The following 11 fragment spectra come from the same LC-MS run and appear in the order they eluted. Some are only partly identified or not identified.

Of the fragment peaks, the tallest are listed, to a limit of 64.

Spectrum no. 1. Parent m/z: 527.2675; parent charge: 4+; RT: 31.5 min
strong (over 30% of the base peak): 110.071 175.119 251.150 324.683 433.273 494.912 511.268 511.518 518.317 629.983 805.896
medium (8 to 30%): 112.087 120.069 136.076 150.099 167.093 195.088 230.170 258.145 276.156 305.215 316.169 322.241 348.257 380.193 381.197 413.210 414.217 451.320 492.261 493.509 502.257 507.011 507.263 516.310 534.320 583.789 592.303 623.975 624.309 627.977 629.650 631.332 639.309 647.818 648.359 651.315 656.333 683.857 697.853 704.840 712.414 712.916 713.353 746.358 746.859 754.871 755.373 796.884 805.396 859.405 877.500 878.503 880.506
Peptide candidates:
- [TMTpro]-QTM[Oxidation]NQYSREPGRYR (99%)
Chemical formula: C82[13C]7H141N27[15N]2O28S; Bonds covered: 8 of 13; Residues whose order the peaks leave open: Y6-E9, G11-Y13
Annotated peaks: 511.518 (prec-CH4SO++++ isotope), 324.683 (y5++), 511.268 (prec-CH4SO++++), 433.273 (b1+), 175.119 (y1+), 534.320 (b2+), 583.789 (y9-NH3++), 704.840 (y11-NH3++), 502.257 (y8-NH3++), 713.353 (y11++), 305.215 (whole tag), 136.076 (imm Y), 276.156 (y4++), 647.818 (y10-NH3++), 648.359 (y5+), 631.332 (y5-NH3+), 316.169 (y5-NH3++), 592.303 (y9++), 516.310 (b2-H2O+), 656.333 (y10++), 112.087 (imm R-NH3)

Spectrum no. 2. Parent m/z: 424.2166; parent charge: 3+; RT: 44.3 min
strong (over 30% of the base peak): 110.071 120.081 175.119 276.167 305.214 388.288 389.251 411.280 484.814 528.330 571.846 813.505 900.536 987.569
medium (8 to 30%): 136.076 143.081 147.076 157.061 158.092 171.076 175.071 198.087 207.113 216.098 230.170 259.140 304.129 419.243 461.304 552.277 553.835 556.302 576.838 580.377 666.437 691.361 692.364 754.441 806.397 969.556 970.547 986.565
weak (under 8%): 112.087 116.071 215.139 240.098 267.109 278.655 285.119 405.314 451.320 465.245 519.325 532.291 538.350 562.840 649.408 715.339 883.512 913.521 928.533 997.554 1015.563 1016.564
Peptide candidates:
- [TMTpro]-C[Carbamidomethyl]SYHLMR (90%)
Chemical formula: C48[13C]7H88N14[15N]2O14S2; Bonds covered: 5 of 6; Residues whose order the peaks leave open: L5-M6
Annotated peaks: 175.119 (y1+), 110.071 (imm H), 305.214 (whole tag), 136.076 (imm Y), 158.092 (y1-NH3+), 419.243 (y3+), 556.302 (y4+), 552.277 (b2+), 806.397 (y6+), 465.245 (b1+), 112.087 (imm R-NH3), 715.339 (b3+), 278.655 (y4++)

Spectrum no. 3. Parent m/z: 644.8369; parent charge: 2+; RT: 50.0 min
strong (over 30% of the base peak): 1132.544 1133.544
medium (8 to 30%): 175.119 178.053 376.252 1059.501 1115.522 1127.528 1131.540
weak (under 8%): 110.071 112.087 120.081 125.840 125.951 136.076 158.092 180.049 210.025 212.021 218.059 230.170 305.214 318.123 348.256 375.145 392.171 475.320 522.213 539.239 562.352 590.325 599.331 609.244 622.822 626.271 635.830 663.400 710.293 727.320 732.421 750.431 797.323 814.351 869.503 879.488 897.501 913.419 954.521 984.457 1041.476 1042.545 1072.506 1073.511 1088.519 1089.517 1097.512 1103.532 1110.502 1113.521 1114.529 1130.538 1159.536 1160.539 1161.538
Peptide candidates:
- [TMTpro]-AVSTSFGC[Carbamidomethyl]R (99%)
Chemical formula: C48[13C]7H90N14[15N]2O17S; Bonds covered: 8 of 8; Residues whose order the peaks leave open: none
Annotated peaks: 175.119 (y1+), 376.252 (b1+), 913.419 (y8+), 814.351 (y7+), 750.431 (b5+), 375.145 (y3-NH3+), 120.081 (imm F), 475.320 (b2+), 732.421 (b5-H2O+), 318.123 (y2-NH3+), 626.271 (y5+), 663.400 (b4+), 954.521 (b7+), 158.092 (y1-NH3+), 562.352 (b3+), 727.320 (y6+), 522.213 (y4-NH3+), 348.256 (a1+), 305.214 (whole tag), 635.830 (prec-H2O++), 539.239 (y4+), 897.501 (b6+), 879.488 (b6-H2O+), 112.087 (imm R-NH3), 392.171 (y3+), 609.244 (y5-NH3+), 869.503 (a6+), 797.323 (y7-NH3+), 710.293 (y6-NH3+)

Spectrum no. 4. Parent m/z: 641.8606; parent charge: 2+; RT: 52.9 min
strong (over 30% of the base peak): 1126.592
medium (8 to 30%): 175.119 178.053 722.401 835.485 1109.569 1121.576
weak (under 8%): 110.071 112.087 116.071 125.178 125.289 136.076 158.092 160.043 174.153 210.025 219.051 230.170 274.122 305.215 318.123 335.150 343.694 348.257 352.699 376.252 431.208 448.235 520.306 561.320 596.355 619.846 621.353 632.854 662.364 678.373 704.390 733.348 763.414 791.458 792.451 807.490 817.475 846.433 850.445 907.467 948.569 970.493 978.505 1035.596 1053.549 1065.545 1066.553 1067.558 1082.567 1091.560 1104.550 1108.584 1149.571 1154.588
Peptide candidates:
- [TMTpro]-AGSTTLLC[Carbamidomethyl]R (99%)
Chemical formula: C47[13C]7H96N14[15N]2O17S; Bonds covered: 8 of 8; Residues whose order the peaks leave open: none
Annotated peaks: 175.119 (y1+), 722.401 (b5+), 835.485 (b6+), 907.467 (y8+), 318.123 (y2-NH3+), 948.569 (b7+), 704.390 (b5-H2O+), 376.252 (b1+), 817.475 (b6-H2O+), 305.215 (whole tag), 621.353 (b4+), 431.208 (y3-NH3+), 662.364 (y5+), 158.092 (y1-NH3+), 335.150 (y2+), 348.257 (a1+), 632.854 (prec-H2O++), 807.490 (a6+), 520.306 (b3+), 561.320 (y4+), 850.445 (y7+), 763.414 (y6+), 448.235 (y3+), 112.087 (imm R-NH3)

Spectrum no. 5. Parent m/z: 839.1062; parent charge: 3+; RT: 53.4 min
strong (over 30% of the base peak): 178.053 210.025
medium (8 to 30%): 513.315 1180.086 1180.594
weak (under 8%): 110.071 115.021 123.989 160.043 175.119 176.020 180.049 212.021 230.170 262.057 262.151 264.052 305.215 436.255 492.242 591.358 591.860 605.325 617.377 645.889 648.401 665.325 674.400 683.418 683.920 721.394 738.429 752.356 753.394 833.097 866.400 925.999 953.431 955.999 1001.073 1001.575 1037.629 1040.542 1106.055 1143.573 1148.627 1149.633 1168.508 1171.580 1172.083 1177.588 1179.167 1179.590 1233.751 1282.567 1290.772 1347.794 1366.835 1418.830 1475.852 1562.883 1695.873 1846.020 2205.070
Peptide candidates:
- [TMTpro]-MNDSNSSGAGGPVK[TMTpro]ITESR (99%)
Chemical formula: C91[13C]14H177N27[15N]4O37S; Bonds covered: 15 of 18; Residues whose order the peaks leave open: N2-D3, P12-V13, T16-E17
Annotated peaks: 665.325 (b3+), 925.999 (y16++), 262.151 (y2+), 175.119 (y1+), 1347.794 (y10+), 605.325 (y5+), 436.255 (b1+), 833.097 (prec-H2O+++), 1475.852 (y12+), 866.400 (b5+), 1233.751 (y8+), 492.242 (y4+), 674.400 (y10++), 305.215 (whole tag), 752.356 (b4+), 1562.883 (y13+), 1040.542 (y18++), 1037.629 (y6+), 1282.567 (b11+), 1290.772 (y9+), 955.999 (b14++), 738.429 (y12++), 645.889 (y9++), 953.431 (b6+), 617.377 (y8++), 1418.830 (y11+)

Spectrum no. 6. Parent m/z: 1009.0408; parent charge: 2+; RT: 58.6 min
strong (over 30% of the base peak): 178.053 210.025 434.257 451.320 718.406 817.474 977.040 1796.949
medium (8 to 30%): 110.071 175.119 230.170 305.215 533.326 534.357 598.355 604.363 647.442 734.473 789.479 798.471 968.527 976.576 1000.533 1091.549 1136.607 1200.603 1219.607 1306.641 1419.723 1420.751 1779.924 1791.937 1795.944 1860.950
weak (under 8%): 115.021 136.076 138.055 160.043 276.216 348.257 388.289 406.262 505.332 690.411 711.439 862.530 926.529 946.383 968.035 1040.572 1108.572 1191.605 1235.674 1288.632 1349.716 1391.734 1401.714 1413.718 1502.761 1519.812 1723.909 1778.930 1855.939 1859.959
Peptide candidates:
- [TMTpro]-EVANVC[Carbamidomethyl]NQSLM[Oxidation]K[TMTpro] (99%)
Chemical formula: C72[13C]14H147N19[15N]4O27S2; Bonds covered: 11 of 11; Residues whose order the peaks leave open: none
Annotated peaks: 977.040 (prec-CH4SO++), 434.257 (b1+), 718.406 (b4+), 817.474 (b5+), 451.320 (y1+), 533.326 (b2+), 534.357 (y2-CH4SO+), 604.363 (b3+), 1136.607 (y7-CH4SO+), 734.473 (y4-CH4SO+), 1219.607 (b8+), 305.215 (whole tag), 1306.641 (b9+), 1420.751 (y10-CH4SO+), 598.355 (y2+), 647.442 (y3-CH4SO+), 1200.603 (y7+), 798.471 (y4+), 1091.549 (b7+), 1000.533 (prec-NH3++), 976.576 (y6-CH4SO+), 789.479 (a5+), 1419.723 (b10+), 711.439 (y3+), 1349.716 (y9-CH4SO+), 406.262 (a1+), 862.530 (y5-CH4SO+), 505.332 (a2+), 690.411 (a4+), 1235.674 (y8-CH4SO+), 1401.714 (b10-H2O+), 1413.718 (y9+), 1391.734 (a10+), 1502.761 (b11-CH4SO+), 1040.572 (y6+), 1288.632 (b9-H2O+), 1191.605 (a8+), 926.529 (y5+)

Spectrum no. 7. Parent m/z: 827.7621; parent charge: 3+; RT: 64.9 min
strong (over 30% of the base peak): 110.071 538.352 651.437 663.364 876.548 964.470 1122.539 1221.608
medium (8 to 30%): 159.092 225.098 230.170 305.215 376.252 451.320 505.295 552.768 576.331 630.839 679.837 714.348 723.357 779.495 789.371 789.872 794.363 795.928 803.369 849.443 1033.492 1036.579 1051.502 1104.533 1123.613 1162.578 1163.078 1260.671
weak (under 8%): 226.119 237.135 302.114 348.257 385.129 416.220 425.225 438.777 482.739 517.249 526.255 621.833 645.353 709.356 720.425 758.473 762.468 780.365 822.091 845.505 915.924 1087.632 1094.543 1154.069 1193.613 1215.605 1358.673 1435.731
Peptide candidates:
- [TMTpro]-AEASWDSAVHSC[Carbamidomethyl]PQLSK[TMTpro] (99%)
Chemical formula: C95[13C]14H171N25[15N]4O34S; Bonds covered: 16 of 16; Residues whose order the peaks leave open: none
Annotated peaks: 876.548 (y5+), 110.071 (imm H), 1221.608 (b9+), 1122.539 (b8+), 538.352 (y2+), 663.364 (b4+), 964.470 (b6+), 651.437 (y3+), 451.320 (y1+), 376.252 (b1+), 1123.613 (y7+), 1036.579 (y6+), 1051.502 (b7+), 576.331 (b3+), 1104.533 (b8-H2O+), 679.837 (b10++), 630.839 (y8++), 505.295 (b2+), 1260.671 (y8+), 159.092 (imm W), 723.357 (b11++), 225.098 (int(HS)), 714.348 (b11-H2O++), 305.215 (whole tag), 794.363 (b12-H2O++), 779.495 (y4+), 1033.492 (b7-H2O+), 849.443 (b5+), 803.369 (b12++), 645.353 (b4-H2O+), 226.119 (int(PQ)), 1094.543 (a8+), 822.091 (prec-NH3+++), 1193.613 (a9+), 385.129 (int(HSC[Carbamidomethyl])), 915.924 (b14++), 621.833 (y8-H2O++), 762.468 (y4-NH3+), 302.114 (int(WD)), 438.777 (y5++), 1358.673 (b10+), 348.257 (a1+), 237.135 (int(VH))

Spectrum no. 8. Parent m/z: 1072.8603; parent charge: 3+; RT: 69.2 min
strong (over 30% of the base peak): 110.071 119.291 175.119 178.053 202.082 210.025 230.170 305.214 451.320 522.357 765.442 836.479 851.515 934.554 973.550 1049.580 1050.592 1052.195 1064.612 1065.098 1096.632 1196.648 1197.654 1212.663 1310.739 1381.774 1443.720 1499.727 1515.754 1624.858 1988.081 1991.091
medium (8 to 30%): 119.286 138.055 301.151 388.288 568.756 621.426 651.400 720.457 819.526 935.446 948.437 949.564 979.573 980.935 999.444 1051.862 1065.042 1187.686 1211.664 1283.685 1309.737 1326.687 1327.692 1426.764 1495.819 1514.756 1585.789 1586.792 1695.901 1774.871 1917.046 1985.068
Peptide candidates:
- [TMTpro]-SEM[Oxidation]EMAHLYSLC[Carbamidomethyl]DAAHAQTEVAK[TMTpro] (50%)
- [TMTpro]-SEMEM[Oxidation]AHLYSLC[Carbamidomethyl]DAAHAQTEVAK[TMTpro] (40%)
Localization is not certain.
Annotated peaks, taking the likeliest candidate: 451.320 (y1+), 522.357 (y2+), 110.071 (imm H), 305.214 (whole tag), 851.515 (y5+), 621.426 (y3+), 935.446 (b6-CH4SO+), 979.573 (y6+), 1586.792 (y12-H2O+), 301.151 (int(AQT)), 999.444 (b6+), 1426.764 (y11-H2O+), 568.756 (b7++)

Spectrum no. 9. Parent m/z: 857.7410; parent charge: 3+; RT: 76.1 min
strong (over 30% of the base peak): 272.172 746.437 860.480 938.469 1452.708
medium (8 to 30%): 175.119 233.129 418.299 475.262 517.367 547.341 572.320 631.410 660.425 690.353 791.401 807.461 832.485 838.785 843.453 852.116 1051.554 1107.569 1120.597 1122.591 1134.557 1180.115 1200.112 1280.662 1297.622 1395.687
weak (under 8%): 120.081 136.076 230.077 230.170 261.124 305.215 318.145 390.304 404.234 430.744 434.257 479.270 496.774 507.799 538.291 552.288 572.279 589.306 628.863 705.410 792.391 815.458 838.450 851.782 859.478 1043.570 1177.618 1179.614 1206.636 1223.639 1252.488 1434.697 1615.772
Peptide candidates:
- [TMTpro]-ELLM[Oxidation]NADVIC[Carbamidomethyl]C[Carbamidomethyl]TC[Carbamidomethyl]VGAGDPR (99%)
Chemical formula: C98[13C]7H176N28[15N]2O36S4; Bonds covered: 10 of 19; Residues whose order the peaks leave open: N5-D7, C10-V14, G15-D18
Annotated peaks: 272.172 (y2+), 660.425 (b3+), 175.119 (y1+), 547.341 (b2+), 807.461 (b4+), 1107.569 (b7+), 572.279 (y6+), 434.257 (b1+), 1206.636 (b8+), 1252.488 (y11+), 1043.570 (b7-CH4SO+), 305.215 (whole tag)

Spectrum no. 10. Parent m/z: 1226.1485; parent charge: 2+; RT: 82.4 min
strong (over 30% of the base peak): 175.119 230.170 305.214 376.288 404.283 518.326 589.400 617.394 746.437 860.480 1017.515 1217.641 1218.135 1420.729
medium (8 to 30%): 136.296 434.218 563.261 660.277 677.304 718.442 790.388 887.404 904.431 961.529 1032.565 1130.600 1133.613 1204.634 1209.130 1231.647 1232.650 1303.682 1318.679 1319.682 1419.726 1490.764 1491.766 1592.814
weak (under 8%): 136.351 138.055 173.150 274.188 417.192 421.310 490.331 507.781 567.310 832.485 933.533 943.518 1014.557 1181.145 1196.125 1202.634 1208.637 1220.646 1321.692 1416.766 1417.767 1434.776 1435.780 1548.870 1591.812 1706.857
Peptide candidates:
- [TMTpro]-VNVENTATSTILNINEC[Carbamidomethyl]VR (99%)
Chemical formula: C96[13C]7H176N28[15N]2O36S; Bonds covered: 18 of 18; Residues whose order the peaks leave open: none
Annotated peaks: 404.283 (b1+), 1218.135 (prec-NH3++ isotope), 518.326 (b2+), 617.394 (b3+), 746.437 (b4+), 376.288 (a1+), 1217.641 (prec-NH3++), 860.480 (b5+), 1017.515 (y8+), 305.214 (whole tag), 589.400 (a3+), 175.119 (y1+), 1420.729 (y12+ isotope), 904.431 (y7+), 1319.682 (y11+ isotope), 677.304 (y5+), 1491.766 (y13+ isotope), 434.218 (y3+), 961.529 (b6+), 1318.679 (y11+), 1419.726 (y12+), 1032.565 (b7+), 790.388 (y6+), 1490.764 (y13+), 1130.600 (y9+), 1232.650 (y10+ isotope), 1231.647 (y10+), 1133.613 (b8+), 1592.814 (y14+ isotope), 660.277 (y5-NH3+), 887.404 (y7-NH3+), 563.261 (y4+), 1303.682 (b10-H2O+), 718.442 (a4+), 490.331 (a2+), 1321.692 (b10+), 1417.767 (b11-H2O+ isotope), 1591.812 (y14+), 933.533 (a6+), 417.192 (y3-NH3+), 1435.780 (b11+ isotope), 1220.646 (b9+), 1434.776 (b11+), 1014.557 (b7-H2O+), 832.485 (a5+), 274.188 (y2+), 1416.766 (b11-H2O+), 1202.634 (b9-H2O+), 943.518 (b6-H2O+)

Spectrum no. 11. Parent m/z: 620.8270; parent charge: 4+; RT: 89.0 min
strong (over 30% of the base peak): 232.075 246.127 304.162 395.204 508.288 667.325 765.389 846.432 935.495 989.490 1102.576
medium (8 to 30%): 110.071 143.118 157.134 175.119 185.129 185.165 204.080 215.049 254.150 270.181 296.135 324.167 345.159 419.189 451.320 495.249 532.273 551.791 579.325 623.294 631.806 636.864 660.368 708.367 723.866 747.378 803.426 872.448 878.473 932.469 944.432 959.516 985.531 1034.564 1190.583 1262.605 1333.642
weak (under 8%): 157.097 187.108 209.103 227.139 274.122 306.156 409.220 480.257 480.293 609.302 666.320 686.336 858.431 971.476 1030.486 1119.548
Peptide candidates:
- [TMTpro]-HWVDPLPDAEGRQIAANMR (90%)
Chemical formula: C102[13C]7H171N31[15N]2O31S; Bonds covered: 6 of 18; Residues whose order the peaks leave open: H1-P7, D8-G11, Q13-A15, A16-N17
Annotated peaks: 246.127 (y4++), 175.119 (y1+), 803.426 (y7+), 110.071 (imm H), 959.516 (y8+), 723.866 (b10-H2O++), 1034.564 (b6-H2O+), 480.257 (y8++), 306.156 (y2+), 666.320 (y12++)

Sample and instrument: Species in the dataset: Acyrthosiphon pisum and Mus musculus. The study introduces SDC-ACE, an enrichment method for S-palmitoylated peptides based on their co-precipitation with sodium deoxycholate under acidic conditions. It is applied to mouse brain, to six mouse tissues compared by TMTpro labelling, and to brains of diabetic db/db mice versus wild type. Sample conditions: material: tissue membrane protein fraction (pooled TMT mix of six tissues); tmt channels: kidney, heart, brain, liver, brown adipose tissue, white adipose tissue (2 replicates each), tissue mixture; extract: SDC-ACE enriched de-palmitoylated peptides; method: TMTpro labelling, high pH RP fractionation, Orbitrap Exploris 480, HCD; fraction: high pH fraction 04. The protease used was trypsin. Fragmented by HCD.